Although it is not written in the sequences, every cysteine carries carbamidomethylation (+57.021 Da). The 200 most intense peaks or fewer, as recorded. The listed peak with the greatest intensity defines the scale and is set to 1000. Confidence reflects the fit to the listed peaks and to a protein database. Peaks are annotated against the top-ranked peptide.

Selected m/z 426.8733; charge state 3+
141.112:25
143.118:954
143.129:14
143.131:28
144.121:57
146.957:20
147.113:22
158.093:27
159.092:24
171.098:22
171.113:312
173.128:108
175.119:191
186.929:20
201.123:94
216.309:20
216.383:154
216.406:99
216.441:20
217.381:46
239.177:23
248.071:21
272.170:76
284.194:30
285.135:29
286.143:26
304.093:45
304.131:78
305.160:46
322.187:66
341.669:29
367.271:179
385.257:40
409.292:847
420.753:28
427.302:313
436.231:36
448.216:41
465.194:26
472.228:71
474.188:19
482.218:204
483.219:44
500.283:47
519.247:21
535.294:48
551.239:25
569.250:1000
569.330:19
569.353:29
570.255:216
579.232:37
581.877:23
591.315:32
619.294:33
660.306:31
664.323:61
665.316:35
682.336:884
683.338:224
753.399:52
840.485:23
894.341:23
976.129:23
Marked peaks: 158.093 is y1-NH3 | 159.092 is immonium W | 175.119 is y1 | 272.170 is y2 | 385.257 is y3 | 472.228 is b3 | 500.283 is y4 | 619.294 is b4 | 660.306 is y5 | 894.341 is b6
Peptide: RWEFCDIPR
Chance of being right: 90%
Could also be: -
Molecular formula: C57H83N17O15S
Theoretical neutral mass: 1277.5975 Da
Precursor mass error: +0.4 ppm
Share of listed intensity explained: 8%
Bond coverage: 6 of 8
Protein match: Plasminogen (PLG, P06868)
Residues the ladder does not order: R1-E3

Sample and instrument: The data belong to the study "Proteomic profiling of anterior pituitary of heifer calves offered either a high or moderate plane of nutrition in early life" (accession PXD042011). Sample source (organism): Bos taurus. Sample conditions: material: anterior pituitary; time: 21 weeks of age. Enzymatic digestion was performed using trypsin. MS/MS on Q Exactive HF, fragmentation by HCD.